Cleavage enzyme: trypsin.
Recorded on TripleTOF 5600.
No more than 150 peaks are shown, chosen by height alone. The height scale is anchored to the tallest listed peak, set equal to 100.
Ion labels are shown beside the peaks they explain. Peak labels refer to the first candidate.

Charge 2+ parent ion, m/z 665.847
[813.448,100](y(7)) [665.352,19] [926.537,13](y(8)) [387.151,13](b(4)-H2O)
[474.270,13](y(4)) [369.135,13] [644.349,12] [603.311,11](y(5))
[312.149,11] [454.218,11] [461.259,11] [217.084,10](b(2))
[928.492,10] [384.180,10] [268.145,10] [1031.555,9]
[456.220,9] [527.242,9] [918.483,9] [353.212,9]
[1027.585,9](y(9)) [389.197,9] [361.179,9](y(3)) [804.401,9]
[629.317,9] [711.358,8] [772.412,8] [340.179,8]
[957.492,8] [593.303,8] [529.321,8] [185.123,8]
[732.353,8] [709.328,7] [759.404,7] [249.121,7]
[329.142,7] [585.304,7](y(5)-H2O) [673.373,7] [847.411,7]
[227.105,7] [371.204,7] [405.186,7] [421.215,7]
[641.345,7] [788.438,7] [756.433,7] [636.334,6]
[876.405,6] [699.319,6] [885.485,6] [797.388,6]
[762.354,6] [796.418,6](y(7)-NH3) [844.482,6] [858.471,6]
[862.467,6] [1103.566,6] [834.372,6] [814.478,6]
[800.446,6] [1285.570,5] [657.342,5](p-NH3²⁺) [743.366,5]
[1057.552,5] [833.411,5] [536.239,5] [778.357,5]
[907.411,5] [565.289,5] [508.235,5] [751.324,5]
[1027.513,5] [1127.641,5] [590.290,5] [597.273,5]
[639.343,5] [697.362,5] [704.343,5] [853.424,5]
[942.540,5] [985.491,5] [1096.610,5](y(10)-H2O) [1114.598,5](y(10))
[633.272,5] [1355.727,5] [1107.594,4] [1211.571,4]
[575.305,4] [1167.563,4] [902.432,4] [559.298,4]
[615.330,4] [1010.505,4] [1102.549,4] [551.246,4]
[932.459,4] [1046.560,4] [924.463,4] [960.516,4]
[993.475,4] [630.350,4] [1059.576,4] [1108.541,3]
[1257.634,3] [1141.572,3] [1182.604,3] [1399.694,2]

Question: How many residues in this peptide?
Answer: Residue count: 12.

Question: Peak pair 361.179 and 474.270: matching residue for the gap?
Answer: Peak-to-peak difference 113.091; matches leucine or isoleucine (L/I), residue mass 113.084.

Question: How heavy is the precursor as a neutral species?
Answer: By the relation M = (m/z − 1.00728) × 2, M is 1329.679 Da.

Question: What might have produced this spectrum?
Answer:
1. DTSTLPIEIADR, near certain, 99%

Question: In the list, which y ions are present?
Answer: y3, y4, y5, y7, y8, y9 and y10.

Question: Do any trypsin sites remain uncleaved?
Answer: None were missed.